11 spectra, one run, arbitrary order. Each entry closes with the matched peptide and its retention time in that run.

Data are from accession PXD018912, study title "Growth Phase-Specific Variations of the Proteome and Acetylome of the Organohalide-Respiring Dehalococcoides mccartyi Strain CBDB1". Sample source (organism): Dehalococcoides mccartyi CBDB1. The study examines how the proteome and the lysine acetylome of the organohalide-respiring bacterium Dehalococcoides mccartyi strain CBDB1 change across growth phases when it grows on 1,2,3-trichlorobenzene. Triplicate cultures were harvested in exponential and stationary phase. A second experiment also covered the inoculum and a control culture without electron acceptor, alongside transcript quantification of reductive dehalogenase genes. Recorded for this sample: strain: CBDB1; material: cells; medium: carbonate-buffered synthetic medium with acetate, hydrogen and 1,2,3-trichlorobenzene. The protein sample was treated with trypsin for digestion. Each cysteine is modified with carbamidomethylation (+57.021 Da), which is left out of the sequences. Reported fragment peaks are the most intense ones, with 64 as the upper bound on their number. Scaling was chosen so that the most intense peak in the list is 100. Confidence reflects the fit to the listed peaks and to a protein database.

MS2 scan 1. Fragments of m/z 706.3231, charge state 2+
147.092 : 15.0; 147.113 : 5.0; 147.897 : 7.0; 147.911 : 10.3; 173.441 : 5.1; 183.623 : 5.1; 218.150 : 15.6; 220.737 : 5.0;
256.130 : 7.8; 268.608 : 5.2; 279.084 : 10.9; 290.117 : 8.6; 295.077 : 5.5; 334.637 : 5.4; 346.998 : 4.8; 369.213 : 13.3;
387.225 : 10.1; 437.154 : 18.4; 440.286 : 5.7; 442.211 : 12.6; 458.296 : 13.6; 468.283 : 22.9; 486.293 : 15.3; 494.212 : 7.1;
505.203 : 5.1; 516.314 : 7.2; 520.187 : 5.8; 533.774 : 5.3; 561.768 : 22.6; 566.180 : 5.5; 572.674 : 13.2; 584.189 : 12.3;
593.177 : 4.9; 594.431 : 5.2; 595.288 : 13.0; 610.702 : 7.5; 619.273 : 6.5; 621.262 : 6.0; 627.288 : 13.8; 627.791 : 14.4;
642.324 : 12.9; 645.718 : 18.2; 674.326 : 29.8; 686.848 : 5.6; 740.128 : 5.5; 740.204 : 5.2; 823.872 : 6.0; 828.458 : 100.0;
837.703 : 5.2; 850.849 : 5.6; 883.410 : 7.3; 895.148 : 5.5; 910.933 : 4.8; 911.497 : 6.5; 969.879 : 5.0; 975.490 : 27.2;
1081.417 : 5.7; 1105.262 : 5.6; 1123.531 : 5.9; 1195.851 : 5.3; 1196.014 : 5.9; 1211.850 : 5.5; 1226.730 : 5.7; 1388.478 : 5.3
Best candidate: SAMM(ox)M(ox)PTNGQIAK
Match probability: 99%
Explained peaks: [(147.11, "y_1"), (218.15, "y_2"), (516.31, "y_5"), (828.46, "y_8"), (975.49, "y_9"), (561.77, "y_10 2+"), (627.29, "y_11 2+"), (290.12, "b_3"), (437.15, "b_4"), (584.19, "b_5"), (1081.42, "b_10"), (911.50, "y_9-CH4SO"), (595.29, "y_11-CH4SO 2+"), (520.19, "b_5-CH4SO"), (566.18, "b_5-H2O"), (674.33, "prec-CH4SO 2+"), (627.79, "y_11 2+ iso1")]
Eluted at 27.7 min

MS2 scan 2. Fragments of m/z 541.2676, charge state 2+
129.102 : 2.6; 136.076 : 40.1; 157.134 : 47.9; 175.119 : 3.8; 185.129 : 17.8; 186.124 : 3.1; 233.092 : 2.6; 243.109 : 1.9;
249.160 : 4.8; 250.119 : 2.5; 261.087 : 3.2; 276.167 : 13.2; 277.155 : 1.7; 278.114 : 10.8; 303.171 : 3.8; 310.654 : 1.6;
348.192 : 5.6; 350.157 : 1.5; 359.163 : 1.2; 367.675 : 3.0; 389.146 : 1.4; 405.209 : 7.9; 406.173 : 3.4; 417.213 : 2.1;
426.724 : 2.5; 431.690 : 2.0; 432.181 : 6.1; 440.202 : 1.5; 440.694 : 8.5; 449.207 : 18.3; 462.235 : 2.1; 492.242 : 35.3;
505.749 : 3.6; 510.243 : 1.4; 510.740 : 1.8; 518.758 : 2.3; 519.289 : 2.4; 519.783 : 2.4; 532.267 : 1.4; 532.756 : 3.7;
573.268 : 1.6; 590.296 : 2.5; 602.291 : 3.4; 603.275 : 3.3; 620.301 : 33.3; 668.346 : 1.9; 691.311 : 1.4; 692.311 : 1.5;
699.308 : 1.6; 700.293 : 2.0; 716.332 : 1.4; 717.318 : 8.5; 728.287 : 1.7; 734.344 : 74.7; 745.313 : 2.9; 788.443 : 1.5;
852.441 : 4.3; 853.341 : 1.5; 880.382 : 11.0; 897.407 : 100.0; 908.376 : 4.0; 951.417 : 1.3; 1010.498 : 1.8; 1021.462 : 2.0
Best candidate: ALYNQSETR
Match probability: 99%
Explained peaks: [(175.12, "y_1"), (276.17, "y_2"), (405.21, "y_3"), (492.24, "y_4"), (620.30, "y_5"), (310.65, "y_5 2+"), (734.34, "y_6"), (367.68, "y_6 2+"), (897.41, "y_7"), (449.21, "y_7 2+"), (1010.50, "y_8"), (505.75, "y_8 2+"), (185.13, "b_2"), (348.19, "b_3"), (462.24, "b_4"), (590.30, "b_5"), (602.29, "y_5-H2O"), (603.28, "y_5-NH3"), (716.33, "y_6-H2O"), (717.32, "y_6-NH3"), (359.16, "y_6-NH3 2+"), (880.38, "y_7-NH3"), (440.20, "y_7-H2O 2+"), (440.69, "y_7-NH3 2+"), (573.27, "b_5-NH3"), (157.13, "a_2"), (532.27, "prec-H2O 2+"), (532.76, "prec-NH3 2+"), (243.11, "internal-NQ"), (249.16, "internal-LY-CO"), (250.12, "internal-YN-CO"), (277.16, "internal-LY"), (278.11, "internal-YN"), (406.17, "internal-YNQ"), (136.08, "immonium Y")]
Eluted at 23.3 min

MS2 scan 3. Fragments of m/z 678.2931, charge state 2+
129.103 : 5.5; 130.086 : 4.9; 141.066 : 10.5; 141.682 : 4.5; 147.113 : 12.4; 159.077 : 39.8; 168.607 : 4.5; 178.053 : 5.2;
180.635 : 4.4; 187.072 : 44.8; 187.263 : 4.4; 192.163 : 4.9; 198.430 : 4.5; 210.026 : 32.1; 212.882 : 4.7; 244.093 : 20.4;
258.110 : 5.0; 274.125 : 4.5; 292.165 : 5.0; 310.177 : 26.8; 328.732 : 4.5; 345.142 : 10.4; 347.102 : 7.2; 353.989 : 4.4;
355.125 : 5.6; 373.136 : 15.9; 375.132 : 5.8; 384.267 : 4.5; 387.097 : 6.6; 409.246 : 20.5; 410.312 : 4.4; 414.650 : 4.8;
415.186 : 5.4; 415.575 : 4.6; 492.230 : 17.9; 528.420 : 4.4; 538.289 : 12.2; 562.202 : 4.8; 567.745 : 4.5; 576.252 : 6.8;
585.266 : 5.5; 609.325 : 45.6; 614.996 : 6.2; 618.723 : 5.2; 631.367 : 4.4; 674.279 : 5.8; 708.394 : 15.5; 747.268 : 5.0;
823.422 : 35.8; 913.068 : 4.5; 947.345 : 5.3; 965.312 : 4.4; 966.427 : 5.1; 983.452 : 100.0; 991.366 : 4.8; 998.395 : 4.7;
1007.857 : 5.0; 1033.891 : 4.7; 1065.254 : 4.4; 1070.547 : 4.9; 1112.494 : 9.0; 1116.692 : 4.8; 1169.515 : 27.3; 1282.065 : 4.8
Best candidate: DAGECDVAEVYK
Match probability: 99%
Explained peaks: [(147.11, "y_1"), (310.18, "y_2"), (409.25, "y_3"), (538.29, "y_4"), (609.33, "y_5"), (708.39, "y_6"), (823.42, "y_7"), (983.45, "y_8"), (492.23, "y_8 2+"), (1112.49, "y_9"), (1169.52, "y_10"), (585.27, "y_10 2+"), (187.07, "b_2"), (244.09, "b_3"), (373.14, "b_4"), (747.27, "b_7"), (947.35, "b_9"), (129.10, "y_1-H2O"), (130.09, "y_1-NH3"), (292.17, "y_2-H2O"), (966.43, "y_8-NH3"), (576.25, "y_10-H2O 2+"), (355.13, "b_4-H2O"), (159.08, "a_2"), (345.14, "a_4"), (258.11, "internal-AGE"), (347.10, "internal-GEC"), (375.13, "internal-CDV"), (415.19, "internal-DVAE")]
Eluted at 44.5 min

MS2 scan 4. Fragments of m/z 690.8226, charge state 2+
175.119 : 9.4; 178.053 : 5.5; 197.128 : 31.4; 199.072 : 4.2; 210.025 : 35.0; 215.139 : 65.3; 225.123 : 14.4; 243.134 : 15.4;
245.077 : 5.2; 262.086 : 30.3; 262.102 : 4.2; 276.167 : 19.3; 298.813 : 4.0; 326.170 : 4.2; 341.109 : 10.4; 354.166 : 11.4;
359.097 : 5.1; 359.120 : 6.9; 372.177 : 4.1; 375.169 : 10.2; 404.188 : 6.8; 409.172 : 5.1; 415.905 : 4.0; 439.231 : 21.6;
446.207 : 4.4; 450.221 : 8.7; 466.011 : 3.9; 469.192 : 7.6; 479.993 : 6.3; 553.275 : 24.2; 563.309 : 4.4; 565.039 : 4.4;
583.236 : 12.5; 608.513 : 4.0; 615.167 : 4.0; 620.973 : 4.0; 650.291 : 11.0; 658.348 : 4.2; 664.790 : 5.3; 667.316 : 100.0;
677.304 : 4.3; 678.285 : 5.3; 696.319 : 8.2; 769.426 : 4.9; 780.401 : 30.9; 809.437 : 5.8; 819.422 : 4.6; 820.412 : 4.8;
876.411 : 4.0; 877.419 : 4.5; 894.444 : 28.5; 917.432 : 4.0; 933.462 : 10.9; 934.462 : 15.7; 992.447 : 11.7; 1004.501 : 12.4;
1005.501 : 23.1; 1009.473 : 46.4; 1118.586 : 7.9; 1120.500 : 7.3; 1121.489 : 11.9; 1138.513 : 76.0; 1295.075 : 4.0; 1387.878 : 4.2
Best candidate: EIEDNINNYTR
Match probability: 99%
Explained peaks: [(175.12, "y_1"), (276.17, "y_2"), (439.23, "y_3"), (553.28, "y_4"), (667.32, "y_5"), (780.40, "y_6"), (894.44, "y_7"), (1009.47, "y_8"), (1138.51, "y_9"), (243.13, "b_2"), (372.18, "b_3"), (650.29, "y_5-NH3"), (877.42, "y_7-NH3"), (992.45, "y_8-NH3"), (1120.50, "y_9-H2O"), (1121.49, "y_9-NH3"), (225.12, "b_2-H2O"), (354.17, "b_3-H2O"), (469.19, "b_4-H2O"), (583.24, "b_5-H2O"), (696.32, "b_6-H2O"), (215.14, "a_2"), (245.08, "internal-ED"), (341.11, "internal-EDN-H2O"), (359.12, "internal-EDN")]
Eluted at 44.6 min

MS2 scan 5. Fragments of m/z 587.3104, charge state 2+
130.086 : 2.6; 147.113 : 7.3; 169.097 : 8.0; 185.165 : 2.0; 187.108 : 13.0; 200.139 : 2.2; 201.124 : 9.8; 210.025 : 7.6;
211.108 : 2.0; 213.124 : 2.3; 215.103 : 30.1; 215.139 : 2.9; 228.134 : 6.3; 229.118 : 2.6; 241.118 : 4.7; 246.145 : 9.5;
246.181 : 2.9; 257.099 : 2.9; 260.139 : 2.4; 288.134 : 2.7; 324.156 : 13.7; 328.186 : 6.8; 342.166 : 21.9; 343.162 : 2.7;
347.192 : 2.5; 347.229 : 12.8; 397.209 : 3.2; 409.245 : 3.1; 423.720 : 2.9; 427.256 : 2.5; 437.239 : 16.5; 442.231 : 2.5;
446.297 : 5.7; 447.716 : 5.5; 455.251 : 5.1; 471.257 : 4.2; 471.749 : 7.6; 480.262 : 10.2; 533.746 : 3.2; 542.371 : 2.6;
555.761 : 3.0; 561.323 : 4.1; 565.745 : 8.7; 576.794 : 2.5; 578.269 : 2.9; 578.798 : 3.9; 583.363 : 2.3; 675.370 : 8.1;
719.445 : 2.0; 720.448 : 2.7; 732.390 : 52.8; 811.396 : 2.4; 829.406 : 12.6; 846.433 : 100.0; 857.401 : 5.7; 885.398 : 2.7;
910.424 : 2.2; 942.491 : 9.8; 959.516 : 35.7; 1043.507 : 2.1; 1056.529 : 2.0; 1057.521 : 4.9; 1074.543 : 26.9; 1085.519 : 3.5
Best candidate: VDINGNDVTVK
Match probability: 99%
Explained peaks: [(147.11, "y_1"), (246.18, "y_2"), (347.23, "y_3"), (446.30, "y_4"), (561.32, "y_5"), (675.37, "y_6"), (732.39, "y_7"), (846.43, "y_8"), (423.72, "y_8 2+"), (959.52, "y_9"), (480.26, "y_9 2+"), (1074.54, "y_10"), (215.10, "b_2"), (328.19, "b_3"), (442.23, "b_4"), (130.09, "y_1-NH3"), (829.41, "y_8-NH3"), (942.49, "y_9-NH3"), (471.26, "y_9-H2O 2+"), (471.75, "y_9-NH3 2+"), (1056.53, "y_10-H2O"), (1057.52, "y_10-NH3"), (910.42, "b_9-H2O"), (187.11, "a_2"), (578.80, "prec-NH3 2+"), (200.14, "internal-IN-CO"), (201.12, "internal-VT"), (228.13, "internal-IN"), (229.12, "internal-DI"), (343.16, "internal-DIN")]
Eluted at 40.6 min

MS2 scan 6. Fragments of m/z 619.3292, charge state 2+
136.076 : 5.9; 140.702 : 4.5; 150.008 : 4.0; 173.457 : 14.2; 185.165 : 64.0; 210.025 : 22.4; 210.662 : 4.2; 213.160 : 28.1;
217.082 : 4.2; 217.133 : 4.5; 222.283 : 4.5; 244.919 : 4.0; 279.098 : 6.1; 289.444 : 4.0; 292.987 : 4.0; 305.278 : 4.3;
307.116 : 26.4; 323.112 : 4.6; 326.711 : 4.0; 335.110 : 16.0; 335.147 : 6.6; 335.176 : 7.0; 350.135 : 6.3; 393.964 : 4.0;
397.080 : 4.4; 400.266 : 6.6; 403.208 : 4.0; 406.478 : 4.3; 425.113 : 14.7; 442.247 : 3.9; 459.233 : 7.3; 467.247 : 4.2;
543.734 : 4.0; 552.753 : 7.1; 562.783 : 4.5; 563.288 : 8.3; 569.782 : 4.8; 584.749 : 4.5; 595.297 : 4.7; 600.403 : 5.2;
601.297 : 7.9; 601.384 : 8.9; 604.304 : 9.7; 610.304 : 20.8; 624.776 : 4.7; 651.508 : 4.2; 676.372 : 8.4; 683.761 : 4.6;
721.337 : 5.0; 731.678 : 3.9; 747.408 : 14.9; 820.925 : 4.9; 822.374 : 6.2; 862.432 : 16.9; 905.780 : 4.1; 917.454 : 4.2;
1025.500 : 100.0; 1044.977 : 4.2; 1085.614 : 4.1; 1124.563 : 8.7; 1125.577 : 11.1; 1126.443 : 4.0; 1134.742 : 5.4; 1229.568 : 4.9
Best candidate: IVYDAIDIMGK
Match probability: 99%
Explained peaks: [(335.18, "y_3"), (563.29, "y_5"), (676.37, "y_6"), (747.41, "y_7"), (862.43, "y_8"), (1025.50, "y_9"), (1124.56, "y_10"), (562.78, "y_10 2+"), (213.16, "b_2"), (185.17, "a_2"), (279.10, "internal-YD"), (350.14, "internal-YDA"), (136.08, "immonium Y")]
Eluted at 74.9 min

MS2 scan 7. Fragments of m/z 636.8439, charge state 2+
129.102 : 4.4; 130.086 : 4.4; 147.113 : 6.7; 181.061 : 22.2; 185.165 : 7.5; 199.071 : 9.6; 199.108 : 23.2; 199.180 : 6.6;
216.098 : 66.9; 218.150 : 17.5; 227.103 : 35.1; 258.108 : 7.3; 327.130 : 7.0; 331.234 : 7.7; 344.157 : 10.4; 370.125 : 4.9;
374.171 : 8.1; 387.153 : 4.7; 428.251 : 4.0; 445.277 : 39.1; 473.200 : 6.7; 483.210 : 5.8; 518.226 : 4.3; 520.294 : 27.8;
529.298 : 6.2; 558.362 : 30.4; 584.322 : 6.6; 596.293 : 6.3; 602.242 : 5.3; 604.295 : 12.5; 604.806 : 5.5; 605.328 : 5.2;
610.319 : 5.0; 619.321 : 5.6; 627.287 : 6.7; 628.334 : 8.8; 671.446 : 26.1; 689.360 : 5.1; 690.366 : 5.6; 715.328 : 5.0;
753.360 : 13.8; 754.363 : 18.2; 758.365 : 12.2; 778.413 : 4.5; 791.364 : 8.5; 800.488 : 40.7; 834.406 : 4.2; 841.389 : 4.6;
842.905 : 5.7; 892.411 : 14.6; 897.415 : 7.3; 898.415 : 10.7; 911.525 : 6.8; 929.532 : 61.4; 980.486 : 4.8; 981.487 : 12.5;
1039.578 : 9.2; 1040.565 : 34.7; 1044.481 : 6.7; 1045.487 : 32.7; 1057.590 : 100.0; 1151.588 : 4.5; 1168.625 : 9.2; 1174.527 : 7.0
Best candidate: SQQEELINLAK
Match probability: 99%
Explained peaks: [(147.11, "y_1"), (218.15, "y_2"), (331.23, "y_3"), (445.28, "y_4"), (558.36, "y_5"), (671.45, "y_6"), (800.49, "y_7"), (929.53, "y_8"), (1057.59, "y_9"), (529.30, "y_9 2+"), (216.10, "b_2"), (344.16, "b_3"), (473.20, "b_4"), (602.24, "b_5"), (715.33, "b_6"), (129.10, "y_1-H2O"), (130.09, "y_1-NH3"), (428.25, "y_4-NH3"), (911.53, "y_8-H2O"), (1039.58, "y_9-H2O"), (1040.57, "y_9-NH3"), (520.29, "y_9-H2O 2+"), (1168.63, "y_10-NH3"), (584.32, "y_10-H2O 2+"), (199.07, "b_2-NH3"), (327.13, "b_3-NH3"), (628.33, "prec-NH3 2+"), (258.11, "internal-QE"), (387.15, "internal-QEE")]
Further peaks fit a co-eluting peptide: PEFGSPFSGM(ox)AK, charge 2, m/z 635.79; its peaks: b_2 227.10, b_3 374.17, b_5 518.23, y_7 753.36, y_9 897.42, y_10 1044.48
Eluted at 54.6 min

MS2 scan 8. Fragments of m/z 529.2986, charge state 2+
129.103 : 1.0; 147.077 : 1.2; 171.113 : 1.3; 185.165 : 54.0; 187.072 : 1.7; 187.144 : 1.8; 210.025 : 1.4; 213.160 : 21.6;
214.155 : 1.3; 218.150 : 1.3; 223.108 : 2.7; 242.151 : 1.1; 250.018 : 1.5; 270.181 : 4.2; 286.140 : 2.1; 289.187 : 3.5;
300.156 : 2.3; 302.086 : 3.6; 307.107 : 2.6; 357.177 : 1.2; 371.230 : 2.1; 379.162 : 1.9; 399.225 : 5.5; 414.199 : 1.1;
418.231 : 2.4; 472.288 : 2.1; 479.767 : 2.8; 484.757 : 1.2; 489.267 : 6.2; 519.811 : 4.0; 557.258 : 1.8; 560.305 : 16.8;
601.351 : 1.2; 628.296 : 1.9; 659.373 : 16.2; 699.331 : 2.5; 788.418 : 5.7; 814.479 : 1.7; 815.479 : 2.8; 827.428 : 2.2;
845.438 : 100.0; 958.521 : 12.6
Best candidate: VLGEVAAEAAK
Match probability: 99%
Explained peaks: [(218.15, "y_2"), (289.19, "y_3"), (418.23, "y_4"), (489.27, "y_5"), (560.31, "y_6"), (659.37, "y_7"), (788.42, "y_8"), (845.44, "y_9"), (958.52, "y_10"), (479.77, "y_10 2+"), (213.16, "b_2"), (270.18, "b_3"), (399.23, "b_4"), (129.10, "y_1-H2O"), (827.43, "y_9-H2O"), (185.17, "a_2"), (371.23, "a_4"), (171.11, "internal-LG"), (187.07, "internal-GE"), (242.15, "internal-VAA"), (286.14, "internal-GEV"), (300.16, "internal-LGE"), (357.18, "internal-GEVA")]
Eluted at 38.8 min

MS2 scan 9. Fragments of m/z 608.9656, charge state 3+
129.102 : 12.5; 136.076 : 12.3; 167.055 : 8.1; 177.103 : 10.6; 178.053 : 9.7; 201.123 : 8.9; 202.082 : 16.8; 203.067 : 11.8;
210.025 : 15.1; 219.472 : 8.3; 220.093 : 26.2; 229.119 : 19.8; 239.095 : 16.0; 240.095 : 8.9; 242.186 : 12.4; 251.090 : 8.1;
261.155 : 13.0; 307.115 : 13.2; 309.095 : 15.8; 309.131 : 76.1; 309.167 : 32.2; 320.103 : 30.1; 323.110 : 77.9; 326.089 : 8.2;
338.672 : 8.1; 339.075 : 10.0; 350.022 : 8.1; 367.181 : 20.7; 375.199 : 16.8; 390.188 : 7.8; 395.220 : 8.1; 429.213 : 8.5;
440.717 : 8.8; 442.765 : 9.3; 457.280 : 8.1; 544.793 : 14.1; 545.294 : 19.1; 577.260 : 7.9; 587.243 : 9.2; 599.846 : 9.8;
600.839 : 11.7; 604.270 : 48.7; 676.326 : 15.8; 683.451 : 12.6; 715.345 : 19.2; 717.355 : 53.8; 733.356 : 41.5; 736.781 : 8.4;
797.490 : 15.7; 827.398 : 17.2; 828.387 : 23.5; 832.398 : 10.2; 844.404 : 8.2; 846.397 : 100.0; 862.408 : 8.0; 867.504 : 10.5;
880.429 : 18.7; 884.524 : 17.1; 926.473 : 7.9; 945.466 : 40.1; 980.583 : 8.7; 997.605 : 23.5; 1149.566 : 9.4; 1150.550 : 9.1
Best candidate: LM(ox)GASTVGFVEINDNNK
Match probability: 99%
Explained peaks: [(261.16, "y_2"), (375.20, "y_3"), (604.27, "y_5"), (717.36, "y_6"), (846.40, "y_7"), (945.47, "y_8"), (1149.57, "y_10"), (577.26, "b_6"), (733.36, "b_8"), (880.43, "b_9"), (129.10, "y_1-H2O"), (587.24, "y_5-NH3"), (828.39, "y_7-H2O"), (715.35, "b_8-H2O"), (862.41, "b_9-H2O")]
Eluted at 61.3 min

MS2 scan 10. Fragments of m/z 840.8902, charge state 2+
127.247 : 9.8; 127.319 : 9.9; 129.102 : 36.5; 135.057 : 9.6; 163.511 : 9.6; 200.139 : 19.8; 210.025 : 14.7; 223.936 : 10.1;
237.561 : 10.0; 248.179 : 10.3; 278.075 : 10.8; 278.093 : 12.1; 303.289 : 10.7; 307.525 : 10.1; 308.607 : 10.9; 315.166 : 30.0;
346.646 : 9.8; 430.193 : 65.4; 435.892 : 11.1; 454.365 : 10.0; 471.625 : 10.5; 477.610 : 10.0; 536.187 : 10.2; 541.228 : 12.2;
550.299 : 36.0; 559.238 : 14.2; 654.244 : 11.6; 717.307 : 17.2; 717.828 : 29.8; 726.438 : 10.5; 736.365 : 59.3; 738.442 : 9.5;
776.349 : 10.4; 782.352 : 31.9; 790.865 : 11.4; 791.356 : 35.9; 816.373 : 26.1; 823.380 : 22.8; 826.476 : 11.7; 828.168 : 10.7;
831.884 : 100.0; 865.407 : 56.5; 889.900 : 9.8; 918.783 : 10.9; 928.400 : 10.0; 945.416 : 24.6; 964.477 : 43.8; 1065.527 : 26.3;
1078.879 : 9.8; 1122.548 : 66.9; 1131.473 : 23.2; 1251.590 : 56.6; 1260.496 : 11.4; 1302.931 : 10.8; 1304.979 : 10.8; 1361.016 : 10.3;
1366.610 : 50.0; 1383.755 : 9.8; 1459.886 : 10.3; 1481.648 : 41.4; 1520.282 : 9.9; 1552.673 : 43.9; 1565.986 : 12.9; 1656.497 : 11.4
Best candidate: KADDEGTVEGEFREV
Match probability: 99%
Explained peaks: [(550.30, "y_4"), (736.37, "y_6"), (865.41, "y_7"), (964.48, "y_8"), (1065.53, "y_9"), (1122.55, "y_10"), (1251.59, "y_11"), (1366.61, "y_12"), (1481.65, "y_13"), (1552.67, "y_14"), (200.14, "b_2"), (315.17, "b_3"), (430.19, "b_4"), (559.24, "b_5"), (717.31, "b_7"), (816.37, "b_8"), (945.42, "b_9"), (1131.47, "b_11"), (717.83, "b_13 2+"), (782.35, "b_14 2+"), (541.23, "b_5-H2O"), (928.40, "b_9-NH3"), (831.88, "prec-H2O 2+")]
Eluted at 50.7 min

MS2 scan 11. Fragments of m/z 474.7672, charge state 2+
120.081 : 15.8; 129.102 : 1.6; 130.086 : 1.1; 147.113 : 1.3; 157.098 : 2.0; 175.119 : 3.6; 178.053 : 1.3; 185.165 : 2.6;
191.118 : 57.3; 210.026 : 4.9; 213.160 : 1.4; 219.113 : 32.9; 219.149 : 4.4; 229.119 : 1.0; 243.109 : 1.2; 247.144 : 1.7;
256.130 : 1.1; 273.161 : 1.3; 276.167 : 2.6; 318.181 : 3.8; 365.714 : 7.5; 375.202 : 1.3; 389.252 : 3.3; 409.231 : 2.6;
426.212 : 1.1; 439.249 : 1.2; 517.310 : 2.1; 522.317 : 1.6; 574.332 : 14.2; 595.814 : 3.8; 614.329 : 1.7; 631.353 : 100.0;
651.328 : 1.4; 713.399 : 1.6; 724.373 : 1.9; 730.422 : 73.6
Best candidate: AFVGGQITR
Match probability: 99%
Explained peaks: [(175.12, "y_1"), (276.17, "y_2"), (389.25, "y_3"), (517.31, "y_4"), (574.33, "y_5"), (631.35, "y_6"), (730.42, "y_7"), (365.71, "y_7 2+"), (439.25, "y_8 2+"), (219.11, "b_2"), (318.18, "b_3"), (375.20, "b_4"), (614.33, "y_6-NH3"), (713.40, "y_7-NH3"), (191.12, "a_2"), (129.10, "internal-VG-CO"), (157.10, "internal-VG"), (219.15, "internal-FV-CO"), (243.11, "internal-GGQ"), (247.14, "internal-FV"), (120.08, "immonium F")]
Eluted at 36.3 min